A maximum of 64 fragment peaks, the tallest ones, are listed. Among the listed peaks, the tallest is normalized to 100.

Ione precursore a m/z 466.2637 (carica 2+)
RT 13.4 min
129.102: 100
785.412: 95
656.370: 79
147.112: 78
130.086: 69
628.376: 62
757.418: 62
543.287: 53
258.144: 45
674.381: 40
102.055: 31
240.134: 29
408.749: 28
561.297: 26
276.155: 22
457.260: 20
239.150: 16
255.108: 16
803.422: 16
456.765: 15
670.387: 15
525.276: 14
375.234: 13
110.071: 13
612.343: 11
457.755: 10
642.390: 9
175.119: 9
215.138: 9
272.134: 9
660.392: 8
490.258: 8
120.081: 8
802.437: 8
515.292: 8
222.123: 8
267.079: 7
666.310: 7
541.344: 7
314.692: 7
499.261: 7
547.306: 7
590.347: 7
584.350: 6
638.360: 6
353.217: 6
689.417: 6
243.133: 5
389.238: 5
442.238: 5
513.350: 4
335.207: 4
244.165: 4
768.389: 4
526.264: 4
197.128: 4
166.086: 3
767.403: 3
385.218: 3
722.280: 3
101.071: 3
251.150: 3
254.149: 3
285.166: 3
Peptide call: DRIGTLEK (confidence 99%)
Mods: none; Theoretical neutral mass: 930.5134 Da; Bond coverage: 7 of 7; From protein: Kinectin (KTN1, Q86UP2); Protein positions: 378-385; Stretches of unproven order: none
Explained peaks: Imm-E at 102.055; y1-H2O at 129.102; y1-NH3 at 130.086; y1 at 147.112; int(TL-H2O) at 197.128; int(TL) at 215.138; int(LE) at 243.133; b2-NH3 at 255.108; y2-H2O at 258.144; b2 at 272.134; y2 at 276.155; b3 at 385.218; y3 at 389.238; y7²⁺ at 408.749; b4 at 442.238; precursor-H2O²⁺ at 457.260; a5 at 515.292; b5-H2O at 525.276; b5-NH3 at 526.264; b5 at 543.287; y5 at 547.306; a6 at 628.376; b6-H2O at 638.360; b6 at 656.370; y6 at 660.392; a7 at 757.418; b7-H2O at 767.403; b7-NH3 at 768.389; b7 at 785.412

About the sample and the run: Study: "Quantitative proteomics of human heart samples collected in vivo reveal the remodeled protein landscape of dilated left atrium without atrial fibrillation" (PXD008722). In terms of species, the sample is from Homo sapiens. The sample: material: right atrium biopsy; clinical group: mitral valve regurgitation; fraction: 12. The peptides come from proteins digested with trypsin. For these measurements the instrument was Q Exactive and fragmentation was done by HCD.